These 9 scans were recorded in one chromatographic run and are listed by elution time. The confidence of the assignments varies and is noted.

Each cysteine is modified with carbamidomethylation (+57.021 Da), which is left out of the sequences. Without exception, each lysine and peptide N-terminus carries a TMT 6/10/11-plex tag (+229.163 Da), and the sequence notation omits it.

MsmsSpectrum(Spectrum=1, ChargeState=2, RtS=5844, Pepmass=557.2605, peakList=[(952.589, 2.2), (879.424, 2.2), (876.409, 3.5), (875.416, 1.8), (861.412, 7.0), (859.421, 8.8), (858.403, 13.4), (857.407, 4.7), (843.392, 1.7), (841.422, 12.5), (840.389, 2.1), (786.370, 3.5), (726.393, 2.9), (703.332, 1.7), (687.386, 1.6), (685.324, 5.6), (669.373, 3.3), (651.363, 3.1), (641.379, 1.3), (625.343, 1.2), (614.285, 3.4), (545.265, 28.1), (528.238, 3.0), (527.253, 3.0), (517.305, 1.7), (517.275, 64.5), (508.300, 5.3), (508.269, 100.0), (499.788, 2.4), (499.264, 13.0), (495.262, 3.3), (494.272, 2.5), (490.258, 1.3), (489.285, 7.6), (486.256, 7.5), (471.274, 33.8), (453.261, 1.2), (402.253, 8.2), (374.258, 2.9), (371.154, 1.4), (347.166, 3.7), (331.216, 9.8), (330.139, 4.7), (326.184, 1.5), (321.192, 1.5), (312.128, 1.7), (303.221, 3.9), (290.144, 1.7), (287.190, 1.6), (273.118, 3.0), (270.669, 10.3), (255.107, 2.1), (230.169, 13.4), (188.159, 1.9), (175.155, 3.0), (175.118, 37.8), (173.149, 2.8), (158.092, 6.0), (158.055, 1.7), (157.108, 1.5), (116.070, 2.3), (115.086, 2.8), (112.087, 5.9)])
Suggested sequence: TAS[Phospho]PTGDR - 0.99
Mass error: -0.1 ppm; Protein: Cilia-and flagella-associated protein 96 (CHLRE_03g146127v5, A8J2Y0); Observed mass: 1112.506 Da
Matched peaks: 112.087 R-NH3 immonium; 157.108 y1-H2O; 158.092 y1-NH3; 175.118 y1; 230.169 tag ion; 273.118 y2-NH3; 290.144 y2; 303.221 a1; 330.139 y3-NH3; 331.216 b1; 347.166 y3; 371.154 PTGD internal; 374.258 a2; 402.253 b2; 471.274 b3-H3PO4; 508.269 prec-H3PO4(2+); 527.253 y5-H2O; 528.238 y5-NH3; 545.265 y5; 614.285 y6-H3PO4; 669.373 b5-H3PO4; 685.324 y7-H3PO4; 726.393 b6-H3PO4; 841.422 b7-H3PO4

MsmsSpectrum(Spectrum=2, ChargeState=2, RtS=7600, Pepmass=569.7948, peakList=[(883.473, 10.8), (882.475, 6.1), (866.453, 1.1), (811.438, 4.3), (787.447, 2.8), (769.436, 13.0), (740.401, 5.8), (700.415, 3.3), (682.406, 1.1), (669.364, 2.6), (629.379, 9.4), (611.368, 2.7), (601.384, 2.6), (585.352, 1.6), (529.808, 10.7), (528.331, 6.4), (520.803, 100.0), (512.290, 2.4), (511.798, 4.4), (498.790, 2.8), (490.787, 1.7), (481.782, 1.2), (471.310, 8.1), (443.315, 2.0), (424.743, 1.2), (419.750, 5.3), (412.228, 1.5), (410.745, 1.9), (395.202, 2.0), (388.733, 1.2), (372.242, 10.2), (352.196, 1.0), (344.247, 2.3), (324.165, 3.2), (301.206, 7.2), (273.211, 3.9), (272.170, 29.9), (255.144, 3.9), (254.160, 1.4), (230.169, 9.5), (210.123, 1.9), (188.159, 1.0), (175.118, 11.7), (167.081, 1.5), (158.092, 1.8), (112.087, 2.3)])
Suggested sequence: AAVGTAS[Phospho]PR - 0.99
Mass error: +0.4 ppm; Protein: C-type lectin domain-containing protein (CHLRE_06g309951v5, A0A2K3DRP3); Observed mass: 1137.575 Da
Matched peaks: 112.087 R-NH3 immonium; 158.092 y1-NH3; 175.118 y1; 230.169 tag ion; 254.160 y2-H2O; 255.144 y2-NH3; 272.170 y2; 273.211 a1; 301.206 b1; 344.247 a2; 372.242 b2; 412.228 y4-H3PO4; 443.315 a3; 471.310 b3; 520.803 prec-H3PO4(2+); 528.331 b4; 601.384 a5; 611.368 b5-H2O; 629.379 b5; 669.364 y7-H3PO4; 682.406 b6-H2O; 700.415 b6; 740.401 y8-H3PO4; 769.436 b7-H3PO4

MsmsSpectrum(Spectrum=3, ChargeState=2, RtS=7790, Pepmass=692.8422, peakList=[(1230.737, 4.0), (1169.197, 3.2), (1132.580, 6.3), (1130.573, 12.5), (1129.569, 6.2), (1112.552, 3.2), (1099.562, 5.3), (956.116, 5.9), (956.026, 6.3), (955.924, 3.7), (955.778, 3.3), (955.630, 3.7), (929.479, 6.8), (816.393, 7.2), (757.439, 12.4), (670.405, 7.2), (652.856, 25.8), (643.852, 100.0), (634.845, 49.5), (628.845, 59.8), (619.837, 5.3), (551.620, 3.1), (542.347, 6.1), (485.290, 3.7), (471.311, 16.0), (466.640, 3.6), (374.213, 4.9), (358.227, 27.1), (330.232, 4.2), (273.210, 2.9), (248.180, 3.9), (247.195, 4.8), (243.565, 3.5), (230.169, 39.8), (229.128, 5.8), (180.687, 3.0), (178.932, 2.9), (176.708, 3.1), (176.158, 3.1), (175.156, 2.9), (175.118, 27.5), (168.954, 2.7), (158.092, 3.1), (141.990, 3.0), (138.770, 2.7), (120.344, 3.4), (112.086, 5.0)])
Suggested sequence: QLAQSSS[Phospho]GAAR - 0.55; else QLAQSS[Phospho]SGAAR - 0.35; else QLAQS[Phospho]SSGAAR - 0.05
The doubt is over which residue is modified.
Protein: Uncharacterized protein (CHLRE_04g212550v5, A0A2K3DTY8); Observed mass: 1383.670 Da
Matched peaks for the first candidate: 112.086 R-NH3 immonium; 158.092 y1-NH3; 175.118 y1; 229.128 y2-NH3; 230.169 tag ion; 330.232 a1; 358.227 b1; 374.213 y4; 471.311 b2; 542.347 b3; 643.852 prec-H3PO4(2+); 670.405 b4; 757.439 b5; 816.393 y9-H3PO4; 929.479 y10-H3PO4

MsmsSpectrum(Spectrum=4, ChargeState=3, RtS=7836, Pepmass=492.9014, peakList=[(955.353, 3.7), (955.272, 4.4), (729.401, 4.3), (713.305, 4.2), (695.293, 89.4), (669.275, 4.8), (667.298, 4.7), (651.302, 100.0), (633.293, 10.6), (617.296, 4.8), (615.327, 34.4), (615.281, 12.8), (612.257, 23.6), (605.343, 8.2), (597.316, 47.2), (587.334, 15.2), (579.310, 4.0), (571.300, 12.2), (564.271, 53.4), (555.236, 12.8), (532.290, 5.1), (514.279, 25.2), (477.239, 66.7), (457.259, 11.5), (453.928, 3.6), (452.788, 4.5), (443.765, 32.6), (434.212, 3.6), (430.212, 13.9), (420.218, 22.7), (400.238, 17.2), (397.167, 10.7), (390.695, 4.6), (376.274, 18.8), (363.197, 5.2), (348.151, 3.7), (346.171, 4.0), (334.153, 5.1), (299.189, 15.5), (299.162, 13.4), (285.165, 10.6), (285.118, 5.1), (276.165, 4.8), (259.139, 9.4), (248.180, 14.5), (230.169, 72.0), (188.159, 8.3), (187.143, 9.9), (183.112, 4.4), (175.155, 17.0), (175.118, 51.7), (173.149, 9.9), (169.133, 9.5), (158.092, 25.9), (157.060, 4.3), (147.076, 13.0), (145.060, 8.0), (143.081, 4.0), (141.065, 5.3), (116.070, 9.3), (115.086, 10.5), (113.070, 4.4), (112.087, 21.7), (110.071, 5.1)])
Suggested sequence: S[Phospho]TGGTISSGGSTR - 0.95
Mass error: +0.2 ppm; Protein: Uncharacterized protein (CHLRE_07g324350v5, A0A2K3DJ93); Observed mass: 1475.682 Da
Matched peaks: 112.087 R-NH3 immonium; 145.060 SG internal; 158.092 y1-NH3; 175.118 y1; 230.169 tag ion; 259.139 y2-NH3; 276.165 y2; 346.171 y3-NH3; 363.197 y3; 397.167 b1; 400.238 b2-H3PO4; 420.218 y4; 457.259 b3-H3PO4; 477.239 y5; 514.279 b4-H3PO4; 555.236 b3; 564.271 y6; 612.257 b4; 615.327 b5-H3PO4; 633.293 y7-H2O; 651.302 y7; 695.293 b5-H2O; 713.305 b5

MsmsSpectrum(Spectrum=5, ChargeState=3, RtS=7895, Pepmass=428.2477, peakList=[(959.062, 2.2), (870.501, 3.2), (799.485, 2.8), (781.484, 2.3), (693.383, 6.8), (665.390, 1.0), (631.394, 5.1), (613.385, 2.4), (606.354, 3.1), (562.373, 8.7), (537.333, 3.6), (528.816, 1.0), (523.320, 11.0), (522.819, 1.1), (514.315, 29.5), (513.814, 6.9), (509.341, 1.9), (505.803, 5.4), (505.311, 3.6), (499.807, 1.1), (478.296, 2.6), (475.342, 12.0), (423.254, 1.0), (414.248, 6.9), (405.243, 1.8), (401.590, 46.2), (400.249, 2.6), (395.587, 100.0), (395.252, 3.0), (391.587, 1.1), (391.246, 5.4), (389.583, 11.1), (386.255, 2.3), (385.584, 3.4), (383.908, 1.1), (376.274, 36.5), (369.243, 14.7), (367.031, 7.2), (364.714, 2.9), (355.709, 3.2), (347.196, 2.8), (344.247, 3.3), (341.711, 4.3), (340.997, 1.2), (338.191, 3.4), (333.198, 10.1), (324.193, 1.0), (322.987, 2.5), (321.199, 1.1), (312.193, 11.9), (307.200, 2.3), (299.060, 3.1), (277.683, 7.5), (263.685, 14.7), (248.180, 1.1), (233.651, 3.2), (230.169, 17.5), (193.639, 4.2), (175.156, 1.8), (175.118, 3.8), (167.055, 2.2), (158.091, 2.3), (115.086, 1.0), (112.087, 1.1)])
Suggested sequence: RPAS[Phospho]SVK - 0.95
Mass error: +0.1 ppm; Protein: HECT-type E3 ubiquitin transferase (CHLRE_12g548100v5, A0A2K3D6D9); Observed mass: 1281.721 Da
Matched peaks: 112.087 R-NH3 immonium; 193.639 b1(2+); 230.169 tag ion; 233.651 b2-NH3(2+); 277.683 b3(2+); 312.193 b4-H3PO4(2+); 355.709 b5-H3PO4(2+); 376.274 y1; 395.587 prec-H3PO4(3+); 400.249 y6-H3PO4(2+); 405.243 b6-H3PO4(2+); 475.342 y2; 537.333 b3-NH3; 562.373 y3; 631.394 y4-H3PO4; 799.485 y6-H3PO4

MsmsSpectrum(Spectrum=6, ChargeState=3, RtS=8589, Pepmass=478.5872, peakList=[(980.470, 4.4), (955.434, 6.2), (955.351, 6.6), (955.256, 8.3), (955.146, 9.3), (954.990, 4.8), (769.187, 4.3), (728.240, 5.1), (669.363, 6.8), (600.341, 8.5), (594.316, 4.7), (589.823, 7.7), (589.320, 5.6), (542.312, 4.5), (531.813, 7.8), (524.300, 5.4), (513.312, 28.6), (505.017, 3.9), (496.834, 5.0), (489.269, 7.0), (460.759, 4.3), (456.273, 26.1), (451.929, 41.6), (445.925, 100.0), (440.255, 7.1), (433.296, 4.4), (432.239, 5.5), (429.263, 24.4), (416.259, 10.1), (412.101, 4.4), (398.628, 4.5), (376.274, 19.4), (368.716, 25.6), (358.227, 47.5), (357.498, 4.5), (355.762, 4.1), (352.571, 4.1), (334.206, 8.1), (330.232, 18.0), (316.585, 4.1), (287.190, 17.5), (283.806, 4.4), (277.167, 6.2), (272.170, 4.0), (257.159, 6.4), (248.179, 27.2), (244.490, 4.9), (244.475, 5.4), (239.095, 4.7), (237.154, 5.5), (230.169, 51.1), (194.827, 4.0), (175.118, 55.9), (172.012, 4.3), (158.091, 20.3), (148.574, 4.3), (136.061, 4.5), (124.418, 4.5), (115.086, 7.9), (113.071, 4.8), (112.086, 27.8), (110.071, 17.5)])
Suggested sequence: SRPPS[Phospho]SPGIAR - 0.98
Mass error: +0.5 ppm; Protein: C2 domain-containing protein (CHLRE_02g076050v5, A0A2K3E082); Observed mass: 1432.740 Da
Matched peaks: 112.086 R-NH3 immonium; 158.091 y1-NH3; 175.118 y1; 230.169 tag ion; 237.154 b2(2+); 257.159 y5(2+); 277.167 b3-NH3(2+); 334.206 b4(2+); 368.716 b5-H3PO4(2+); 416.259 y4; 432.239 y9-H3PO4(2+); 445.925 prec-H3PO4(3+); 456.273 b2-NH3; 460.759 b7-H3PO4(2+); 489.269 b8-H3PO4(2+); 513.312 y5; 600.341 y6; 669.363 y7-H3PO4

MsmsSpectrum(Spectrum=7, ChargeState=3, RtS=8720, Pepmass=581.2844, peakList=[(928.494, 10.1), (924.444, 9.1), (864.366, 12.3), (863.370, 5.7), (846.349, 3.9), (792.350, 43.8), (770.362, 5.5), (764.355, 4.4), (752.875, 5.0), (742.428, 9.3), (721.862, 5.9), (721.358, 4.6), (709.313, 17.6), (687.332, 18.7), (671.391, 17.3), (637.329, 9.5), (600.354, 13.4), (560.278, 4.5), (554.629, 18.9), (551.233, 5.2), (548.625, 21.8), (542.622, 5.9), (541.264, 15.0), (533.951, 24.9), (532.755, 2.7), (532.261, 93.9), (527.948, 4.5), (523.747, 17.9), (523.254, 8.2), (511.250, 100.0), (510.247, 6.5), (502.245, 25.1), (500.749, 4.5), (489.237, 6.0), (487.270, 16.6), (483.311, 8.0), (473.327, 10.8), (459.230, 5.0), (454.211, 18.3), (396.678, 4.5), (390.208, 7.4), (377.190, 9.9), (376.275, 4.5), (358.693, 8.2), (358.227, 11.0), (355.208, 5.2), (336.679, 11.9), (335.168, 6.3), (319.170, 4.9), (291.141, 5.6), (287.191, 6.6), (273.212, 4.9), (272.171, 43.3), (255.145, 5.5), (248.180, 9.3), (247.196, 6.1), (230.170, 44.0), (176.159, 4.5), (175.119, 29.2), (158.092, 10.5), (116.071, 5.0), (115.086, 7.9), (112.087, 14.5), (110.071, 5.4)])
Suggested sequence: QELAAADRTS[Phospho]AGSR - 0.80; else QELAAADRT[Phospho]SAGSR - 0.15
The doubt is over which residue is modified.
Protein: Cyclin-D1-binding protein 1-like N-terminal domain-containing protein (CHLRE_16g665550v5, A8JF81); Observed mass: 1740.831 Da
Matched peaks for the first candidate: 112.087 R-NH3 immonium; 158.092 y1-NH3; 175.119 y1; 230.170 tag ion; 319.170 y3; 358.227 b1; 358.693 y7-H3PO4(2+); 390.208 y4; 459.230 y5-H3PO4; 487.270 b2; 548.625 prec-H3PO4(3+); 560.278 y6-H3PO4; 600.354 b3; 671.391 b4; 742.428 b5; 928.494 b7

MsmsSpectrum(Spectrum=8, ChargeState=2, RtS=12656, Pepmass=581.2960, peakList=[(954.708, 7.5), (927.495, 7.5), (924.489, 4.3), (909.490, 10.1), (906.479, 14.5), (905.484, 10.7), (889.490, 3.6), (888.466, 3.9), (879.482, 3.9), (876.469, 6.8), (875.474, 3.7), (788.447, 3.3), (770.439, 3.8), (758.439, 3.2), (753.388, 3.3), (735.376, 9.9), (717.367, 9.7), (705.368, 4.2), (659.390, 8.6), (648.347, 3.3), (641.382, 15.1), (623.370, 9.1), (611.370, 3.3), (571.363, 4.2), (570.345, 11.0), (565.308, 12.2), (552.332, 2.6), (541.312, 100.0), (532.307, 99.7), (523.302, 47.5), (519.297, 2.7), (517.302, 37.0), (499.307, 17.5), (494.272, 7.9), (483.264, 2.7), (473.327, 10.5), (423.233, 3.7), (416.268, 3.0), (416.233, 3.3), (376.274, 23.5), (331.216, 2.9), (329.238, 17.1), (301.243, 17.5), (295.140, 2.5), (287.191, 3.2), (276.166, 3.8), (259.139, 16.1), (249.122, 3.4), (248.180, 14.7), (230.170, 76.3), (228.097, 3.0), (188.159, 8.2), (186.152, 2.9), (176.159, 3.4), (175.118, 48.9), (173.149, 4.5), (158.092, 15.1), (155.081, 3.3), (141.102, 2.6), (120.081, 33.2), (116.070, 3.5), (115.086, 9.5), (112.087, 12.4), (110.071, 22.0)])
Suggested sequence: VST[Phospho]AAFTR - 0.98
Mass error: -1.7 ppm; Protein: Spermatogenesis-associated protein 17 (CHLRE_11g482300v5, A0A2K3D8V0); Observed mass: 1160.577 Da
Matched peaks: 112.087 R-NH3 immonium; 120.081 F immonium; 158.092 y1-NH3; 175.118 y1; 230.170 tag ion; 259.139 y2-NH3; 276.166 y2; 301.243 a1; 329.238 b1; 416.268 b2; 423.233 y3; 494.272 y4; 499.307 b3-H3PO4; 532.307 prec-H3PO4(2+); 565.308 y5; 570.345 b4-H3PO4; 641.382 b5-H3PO4; 648.347 y6-H3PO4; 735.376 y7-H3PO4; 788.447 b6-H3PO4; 889.490 b7-H3PO4

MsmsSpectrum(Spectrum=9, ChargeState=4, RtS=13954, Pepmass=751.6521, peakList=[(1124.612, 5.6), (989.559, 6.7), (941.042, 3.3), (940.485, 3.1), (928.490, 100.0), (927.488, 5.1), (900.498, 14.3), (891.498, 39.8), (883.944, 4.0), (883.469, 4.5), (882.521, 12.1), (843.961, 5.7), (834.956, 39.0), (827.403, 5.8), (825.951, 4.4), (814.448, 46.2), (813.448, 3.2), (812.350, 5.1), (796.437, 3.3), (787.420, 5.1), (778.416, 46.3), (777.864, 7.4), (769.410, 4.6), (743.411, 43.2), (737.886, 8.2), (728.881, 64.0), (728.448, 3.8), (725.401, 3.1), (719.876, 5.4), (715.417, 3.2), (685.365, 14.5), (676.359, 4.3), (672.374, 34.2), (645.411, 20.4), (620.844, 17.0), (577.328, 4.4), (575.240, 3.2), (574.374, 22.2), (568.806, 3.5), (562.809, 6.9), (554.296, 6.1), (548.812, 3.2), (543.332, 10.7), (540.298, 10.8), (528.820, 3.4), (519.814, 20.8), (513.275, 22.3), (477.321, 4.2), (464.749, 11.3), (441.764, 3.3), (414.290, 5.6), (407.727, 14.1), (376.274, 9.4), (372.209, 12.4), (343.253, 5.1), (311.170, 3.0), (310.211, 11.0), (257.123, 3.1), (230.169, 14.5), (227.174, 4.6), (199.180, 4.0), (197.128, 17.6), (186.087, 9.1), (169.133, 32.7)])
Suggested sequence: LAEEAANPVLLVSESDRPGT[Phospho]APTK - 0.99
Mass error: +2.1 ppm; Observed mass: 3002.579 Da
Matched peaks: 169.133 PV-CO internal; 186.087 AN internal; 197.128 PV internal; 199.180 LL-CO internal; 227.174 LL internal; 230.169 tag ion; 257.123 AAN internal; 310.211 PVL internal; 311.170 NPV internal; 343.253 b1; 376.274 y1; 414.290 b2; 441.764 y7-H3PO4(2+); 477.321 y2; 519.814 y8-H3PO4(2+); 543.332 b3; 568.806 y8(2+); 574.374 y3; 577.328 y9-H3PO4(2+); 620.844 y10-H3PO4(2+); 645.411 y4; 672.374 b4; 685.365 y11-H3PO4(2+); 715.417 a5; 725.401 b5-H2O; 728.448 y5-H3PO4; 728.881 y12-H3PO4(2+); 743.411 b5; 777.864 y12(2+); 778.416 y13-H3PO4(2+); 796.437 b6-H2O; 814.448 b6; 827.403 y13(2+); 834.956 y14-H3PO4(2+); 882.521 y7-H3PO4; 883.944 y14(2+); 891.498 y15-H3PO4(2+); 900.498 a7; 928.490 b7; 940.485 y15(2+); 989.559 y17-H3PO4(2+); 1124.612 b9

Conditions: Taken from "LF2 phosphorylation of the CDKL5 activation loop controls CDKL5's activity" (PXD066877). Sample origin: Chlamydomonas reinhardtii. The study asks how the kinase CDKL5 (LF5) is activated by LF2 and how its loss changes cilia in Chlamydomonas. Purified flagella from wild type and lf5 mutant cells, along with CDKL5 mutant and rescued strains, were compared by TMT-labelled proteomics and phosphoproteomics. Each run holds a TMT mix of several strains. Conditions of this sample: method: TMT 6-plex, Q Exactive Plus. Digestion enzyme: trypsin. The spectra were recorded with HCD fragmentation.